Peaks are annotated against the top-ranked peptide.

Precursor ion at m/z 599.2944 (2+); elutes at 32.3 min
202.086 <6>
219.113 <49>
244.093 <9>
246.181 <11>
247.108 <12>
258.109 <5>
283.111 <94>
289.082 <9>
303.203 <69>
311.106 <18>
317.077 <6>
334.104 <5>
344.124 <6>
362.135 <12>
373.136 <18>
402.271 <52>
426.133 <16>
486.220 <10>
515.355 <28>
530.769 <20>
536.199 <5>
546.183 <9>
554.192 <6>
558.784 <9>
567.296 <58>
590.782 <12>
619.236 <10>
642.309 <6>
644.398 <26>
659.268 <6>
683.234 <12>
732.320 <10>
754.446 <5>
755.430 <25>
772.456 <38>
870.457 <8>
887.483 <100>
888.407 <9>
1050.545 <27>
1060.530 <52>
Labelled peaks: 246.181 y2; 303.203 y3; 402.271 y4; 515.355 y5; 644.398 y6; 772.456 y7; 887.483 y8; 1050.545 y9; 311.106 b2; 426.133 b3; 554.192 b4; 683.234 b5; 754.446 y7-H2O; 755.430 y7-NH3; 870.457 y8-NH3; 247.108 b2-CH4SO; 362.135 b3-CH4SO; 619.236 b5-CH4SO; 732.320 b6-CH4SO; 888.407 b8-CH4SO; 283.111 a2; 567.296 prec-CH4SO++; 590.782 prec-NH3++; 244.093 internal-DQ; 258.109 internal-QE; 373.136 internal-DQE; 486.220 internal-DQEI; 536.199 internal-YDQE
Call: M(ox)YDQEIVGVK
P(correct): 99%
Mods: oxidation on M1
Molecular formula: C52H84N12O18S
Calculated mass: 1196.5747 Da
Matched intensity: 79%
Protein match: Putative arsenical pump-driving ATPase (CT1945, Q46366)
Location: 286-295
Neutral mass: 1196.574 Da
Order not fixed by the main ion series: V9-K10

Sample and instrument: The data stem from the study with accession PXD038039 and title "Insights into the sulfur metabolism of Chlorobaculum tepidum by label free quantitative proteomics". Species: Chlorobaculum tepidum TLS. Recorded for this sample: material: extracellular sulfur globules; time: 40 hours post incubation. Proteolytic enzyme: trypsin. Fragmentation was carried out by HCD.